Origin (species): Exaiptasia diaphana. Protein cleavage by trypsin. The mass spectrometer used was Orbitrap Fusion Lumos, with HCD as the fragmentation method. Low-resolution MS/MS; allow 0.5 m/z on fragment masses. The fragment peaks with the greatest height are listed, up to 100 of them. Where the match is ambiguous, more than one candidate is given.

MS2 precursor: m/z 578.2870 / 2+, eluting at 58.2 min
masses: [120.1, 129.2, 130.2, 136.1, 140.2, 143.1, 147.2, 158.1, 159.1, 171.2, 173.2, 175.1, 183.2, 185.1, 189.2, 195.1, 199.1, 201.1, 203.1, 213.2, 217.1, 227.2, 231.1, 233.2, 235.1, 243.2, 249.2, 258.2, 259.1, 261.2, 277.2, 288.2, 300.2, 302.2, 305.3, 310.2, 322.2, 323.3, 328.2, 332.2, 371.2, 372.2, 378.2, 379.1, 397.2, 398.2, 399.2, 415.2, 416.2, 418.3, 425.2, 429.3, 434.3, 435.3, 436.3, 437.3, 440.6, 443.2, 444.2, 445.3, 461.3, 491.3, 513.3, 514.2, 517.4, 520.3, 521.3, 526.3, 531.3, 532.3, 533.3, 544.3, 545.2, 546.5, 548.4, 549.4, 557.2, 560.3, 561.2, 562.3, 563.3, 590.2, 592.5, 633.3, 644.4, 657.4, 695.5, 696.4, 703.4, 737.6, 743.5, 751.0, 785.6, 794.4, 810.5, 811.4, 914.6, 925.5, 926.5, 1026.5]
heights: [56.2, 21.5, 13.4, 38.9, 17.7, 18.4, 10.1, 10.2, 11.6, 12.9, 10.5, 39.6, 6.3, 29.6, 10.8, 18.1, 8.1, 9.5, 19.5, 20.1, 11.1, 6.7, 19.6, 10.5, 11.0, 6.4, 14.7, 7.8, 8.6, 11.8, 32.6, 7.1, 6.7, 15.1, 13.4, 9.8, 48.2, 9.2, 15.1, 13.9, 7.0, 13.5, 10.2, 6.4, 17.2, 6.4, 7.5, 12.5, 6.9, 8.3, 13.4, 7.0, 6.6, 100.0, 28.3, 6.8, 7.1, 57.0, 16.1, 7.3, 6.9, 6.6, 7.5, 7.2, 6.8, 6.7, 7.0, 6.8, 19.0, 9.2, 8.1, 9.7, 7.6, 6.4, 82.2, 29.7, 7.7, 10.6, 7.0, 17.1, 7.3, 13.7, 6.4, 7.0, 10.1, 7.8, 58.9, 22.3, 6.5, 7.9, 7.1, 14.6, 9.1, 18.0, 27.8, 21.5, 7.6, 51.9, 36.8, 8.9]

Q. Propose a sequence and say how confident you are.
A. ETDDFIIFR [99%]

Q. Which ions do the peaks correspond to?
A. imm. F (120.1), y1 (175.1), a2 (203.1), b2-H2O (213.2), b2 (231.1), y2-NH3 (305.3), y2 (322.2), b3-H2O (328.2), y3-NH3 (418.3), y3 (435.3), y3 13C (436.3), b4-H2O (443.2), b4-H2O 13C (444.2), b4 (461.3), y4 (548.4), y4 13C (549.4), b5-H2O (590.2), y5 (695.5), y5 13C (696.4), b6-H2O (703.4), y6 (810.5), y7 (925.5), y7 13C (926.5), y8 (1026.5)